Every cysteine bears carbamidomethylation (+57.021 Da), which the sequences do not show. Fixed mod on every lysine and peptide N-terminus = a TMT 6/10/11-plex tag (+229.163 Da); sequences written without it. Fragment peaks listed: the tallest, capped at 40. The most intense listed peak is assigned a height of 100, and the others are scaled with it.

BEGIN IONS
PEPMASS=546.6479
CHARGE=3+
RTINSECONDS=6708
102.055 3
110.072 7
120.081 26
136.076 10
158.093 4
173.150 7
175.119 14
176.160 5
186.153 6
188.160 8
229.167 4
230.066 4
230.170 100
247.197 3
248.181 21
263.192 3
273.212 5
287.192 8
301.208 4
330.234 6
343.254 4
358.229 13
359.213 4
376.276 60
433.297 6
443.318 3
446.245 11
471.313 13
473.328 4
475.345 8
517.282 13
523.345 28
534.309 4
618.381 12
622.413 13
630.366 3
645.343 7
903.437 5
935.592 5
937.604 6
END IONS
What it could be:
- TDAQSGNLVFK - 99%
Modified residues: only the fixed ones | Elemental formula: C67[13C]8H122N16[15N]2O22 | Mass error: +1.7 ppm | Share of listed intensity explained: 56% | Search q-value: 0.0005
Fragment annotation:
120.081: F immonium
230.170: tag ion
376.276: y1
446.245: b2
517.282: b3
523.345: y2
622.413: y3
645.343: b4
903.437: b7

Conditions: The sample originates from Emiliania huxleyi. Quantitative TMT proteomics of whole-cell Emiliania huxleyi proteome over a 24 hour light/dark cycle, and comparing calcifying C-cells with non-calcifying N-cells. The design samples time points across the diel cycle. Proteins were proteolysed with trypsin. Tandem mass spectra were obtained on Q Exactive HF by means of HCD fragmentation.